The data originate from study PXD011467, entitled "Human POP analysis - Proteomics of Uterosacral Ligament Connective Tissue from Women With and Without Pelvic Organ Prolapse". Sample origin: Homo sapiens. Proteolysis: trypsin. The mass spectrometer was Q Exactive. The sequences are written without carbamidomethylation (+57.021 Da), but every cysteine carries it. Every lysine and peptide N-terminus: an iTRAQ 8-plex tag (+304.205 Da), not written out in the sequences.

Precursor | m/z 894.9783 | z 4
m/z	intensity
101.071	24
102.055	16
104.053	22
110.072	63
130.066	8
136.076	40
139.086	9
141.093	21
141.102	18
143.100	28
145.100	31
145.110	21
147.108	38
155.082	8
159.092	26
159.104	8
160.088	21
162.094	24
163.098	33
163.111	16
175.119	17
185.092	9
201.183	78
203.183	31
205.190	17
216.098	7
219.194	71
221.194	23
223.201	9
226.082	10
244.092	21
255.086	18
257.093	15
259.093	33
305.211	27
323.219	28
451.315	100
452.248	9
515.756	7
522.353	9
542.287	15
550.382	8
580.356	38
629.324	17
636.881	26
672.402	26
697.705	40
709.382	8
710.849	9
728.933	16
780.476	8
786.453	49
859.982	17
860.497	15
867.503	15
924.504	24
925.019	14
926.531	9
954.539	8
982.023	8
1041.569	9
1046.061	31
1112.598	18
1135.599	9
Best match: KLCYVALDFENEMATAASSSSLEK [high, 90%]
Mods: only the fixed ones | Explained intensity: 34%
Explained peaks: 102.055 [E immonium], 104.053 [M immonium], 136.076 [Y immonium], 305.211 [intact tag], 451.315 [y1], 580.356 [y2], 636.881 [b5²⁺], 672.402 [b6²⁺], 728.933 [b7²⁺], 780.476 [y4], 786.453 [b8²⁺], 859.982 [b9²⁺], 867.503 [y5], 924.504 [b10²⁺], 954.539 [y6], 1041.569 [y7], 1046.061 [b12²⁺], 1112.598 [y8]